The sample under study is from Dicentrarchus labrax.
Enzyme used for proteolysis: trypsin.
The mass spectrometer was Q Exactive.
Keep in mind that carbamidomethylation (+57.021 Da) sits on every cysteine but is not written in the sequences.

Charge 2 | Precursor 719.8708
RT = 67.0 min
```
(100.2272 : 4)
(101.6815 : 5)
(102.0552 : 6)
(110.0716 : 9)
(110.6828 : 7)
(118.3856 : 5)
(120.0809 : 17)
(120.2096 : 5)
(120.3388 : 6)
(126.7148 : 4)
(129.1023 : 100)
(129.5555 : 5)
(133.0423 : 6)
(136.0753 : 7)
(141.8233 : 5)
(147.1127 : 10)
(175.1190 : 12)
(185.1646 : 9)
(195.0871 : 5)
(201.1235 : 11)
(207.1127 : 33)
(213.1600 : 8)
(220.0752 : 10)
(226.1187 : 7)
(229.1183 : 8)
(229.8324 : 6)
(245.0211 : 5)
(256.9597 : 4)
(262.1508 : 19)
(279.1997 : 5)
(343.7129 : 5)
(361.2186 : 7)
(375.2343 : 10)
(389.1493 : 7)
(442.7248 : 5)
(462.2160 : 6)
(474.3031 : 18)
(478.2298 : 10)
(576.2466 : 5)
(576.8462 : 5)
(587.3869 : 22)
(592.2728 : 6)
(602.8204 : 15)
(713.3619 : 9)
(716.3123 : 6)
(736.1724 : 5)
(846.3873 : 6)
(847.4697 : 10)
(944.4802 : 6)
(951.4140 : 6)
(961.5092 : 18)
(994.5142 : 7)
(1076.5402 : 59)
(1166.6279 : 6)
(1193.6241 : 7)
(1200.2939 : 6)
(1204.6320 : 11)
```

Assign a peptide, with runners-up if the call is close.
SFKDNEMLVLSR
Estimated probability: 99%
Other contenders: none

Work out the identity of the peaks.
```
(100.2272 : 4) unassigned
(101.6815 : 5) unassigned
(102.0552 : 6) imm(E)
(110.0716 : 9) unassigned
(110.6828 : 7) unassigned
(118.3856 : 5) unassigned
(120.0809 : 17) imm(F)
(120.2096 : 5) unassigned
(120.3388 : 6) unassigned
(126.7148 : 4) unassigned
(129.1023 : 100) unassigned
(129.5555 : 5) unassigned
(133.0423 : 6) unassigned
(136.0753 : 7) unassigned
(141.8233 : 5) unassigned
(147.1127 : 10) unassigned
(175.1190 : 12) y1
(185.1646 : 9) LV-CO internal
(195.0871 : 5) unassigned
(201.1235 : 11) LS internal
(207.1127 : 33) a2
(213.1600 : 8) LV internal
(220.0752 : 10) unassigned
(226.1187 : 7) unassigned
(229.1183 : 8) unassigned
(229.8324 : 6) unassigned
(245.0211 : 5) unassigned
(256.9597 : 4) unassigned
(262.1508 : 19) y2
(279.1997 : 5) unassigned
(343.7129 : 5) unassigned
(361.2186 : 7) unassigned
(375.2343 : 10) y3
(389.1493 : 7) unassigned
(442.7248 : 5) unassigned
(462.2160 : 6) unassigned
(474.3031 : 18) y4
(478.2298 : 10) b4
(576.2466 : 5) unassigned
(576.8462 : 5) unassigned
(587.3869 : 22) y5
(592.2728 : 6) b5
(602.8204 : 15) y10^2
(713.3619 : 9) unassigned
(716.3123 : 6) unassigned
(736.1724 : 5) unassigned
(846.3873 : 6) unassigned
(847.4697 : 10) y7
(944.4802 : 6) y8-NH3
(951.4140 : 6) unassigned
(961.5092 : 18) y8
(994.5142 : 7) unassigned
(1076.5402 : 59) y9
(1166.6279 : 6) unassigned
(1193.6241 : 7) unassigned
(1200.2939 : 6) unassigned
(1204.6320 : 11) y10
```

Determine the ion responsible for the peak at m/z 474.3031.
The peak at m/z 474.3031 is the ion y4, which here means the last 4 residues (VLSR), charge 1+.

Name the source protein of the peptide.
Small RNA binding exonuclease protection factor La (ssb, A0A8C4IQ95), residues 173 to 184.

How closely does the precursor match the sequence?
The calculated m/z is 719.8716, so the error is -1.1 ppm.

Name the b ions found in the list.
b4 and b5.